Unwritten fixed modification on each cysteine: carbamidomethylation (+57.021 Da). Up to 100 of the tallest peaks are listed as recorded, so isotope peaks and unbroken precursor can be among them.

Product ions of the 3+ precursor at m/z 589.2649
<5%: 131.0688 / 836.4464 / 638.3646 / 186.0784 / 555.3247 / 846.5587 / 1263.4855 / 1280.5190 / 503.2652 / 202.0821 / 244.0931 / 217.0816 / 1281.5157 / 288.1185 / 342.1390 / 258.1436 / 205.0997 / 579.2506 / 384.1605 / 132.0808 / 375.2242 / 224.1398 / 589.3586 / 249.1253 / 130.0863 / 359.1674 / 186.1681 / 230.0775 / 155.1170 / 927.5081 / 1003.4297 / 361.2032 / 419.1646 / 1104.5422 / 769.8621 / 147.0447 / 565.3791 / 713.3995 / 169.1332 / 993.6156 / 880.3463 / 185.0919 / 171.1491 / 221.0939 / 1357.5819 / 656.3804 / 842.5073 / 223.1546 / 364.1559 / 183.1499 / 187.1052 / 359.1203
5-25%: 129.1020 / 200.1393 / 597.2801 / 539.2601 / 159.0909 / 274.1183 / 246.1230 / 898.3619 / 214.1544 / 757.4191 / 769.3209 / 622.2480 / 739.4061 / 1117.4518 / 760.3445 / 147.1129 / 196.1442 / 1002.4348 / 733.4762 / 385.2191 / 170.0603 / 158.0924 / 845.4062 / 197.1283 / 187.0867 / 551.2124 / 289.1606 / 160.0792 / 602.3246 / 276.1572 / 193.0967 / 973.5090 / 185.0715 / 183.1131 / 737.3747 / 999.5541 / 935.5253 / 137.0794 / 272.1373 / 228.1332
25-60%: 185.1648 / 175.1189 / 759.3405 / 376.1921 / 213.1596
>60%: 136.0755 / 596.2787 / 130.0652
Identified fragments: 136.0755 -> Imm-Y; 596.2787 -> y_5; 185.1648 -> a_2; 175.1189 -> y_1; 759.3405 -> y_6; 376.1921 -> y_3; 213.1596 -> b_2; 597.2801 -> y_5+i; 539.2601 -> y_4; 159.0909 -> Imm-W; 274.1183 -> int(SW); 246.1230 -> int(SW-28); 1117.4518 -> y_9; 760.3445 -> y_6+i; 1002.4348 -> y_8; 158.0924 -> y_1-17; 289.1606 -> y_2; 193.0967 -> int(YG-28); 137.0794 -> Imm-Y+i; 272.1373 -> y_2-17; 1263.4855 -> y_10-17; 1280.5190 -> y_10; 202.0821 -> int(SN); 244.0931 -> int(NE); 1281.5157 -> y_10+i; 579.2506 -> y_5-17; 359.1674 -> y_3-17; 186.1681 -> a_2+i; 230.0775 -> int(DN); 1003.4297 -> y_8+i; 221.0939 -> int(YG); 359.1203 -> int(DNE)
Possible identities:
#1 LVSWYDNEYGYSNR - 0.99
Mods: none; Matched intensity: 53%; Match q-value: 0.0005; Protein match: Glyceraldehyde-3-phosphate dehydrogenase (DPMN_123012, A0A9D4GTI0); Residues the ladder does not order: L1-V2, S3-W4, N7-E8
Likely co-fragmented peptide: RIDIGTTIEFACDEK [z=3] - 147.1129 -> y_1; 276.1572 -> y_2; 385.2191 -> b_3; 551.2124 -> y_4; 555.3247 -> b_5; 622.2480 -> y_5; 757.4191 -> b_7; 769.3209 -> y_6; 898.3619 -> y_7

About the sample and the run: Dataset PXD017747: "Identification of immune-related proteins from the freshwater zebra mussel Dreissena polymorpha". Sample origin: Dreissena polymorpha. Enzyme used for proteolysis: trypsin. The mass spectrometer was Q Exactive HF.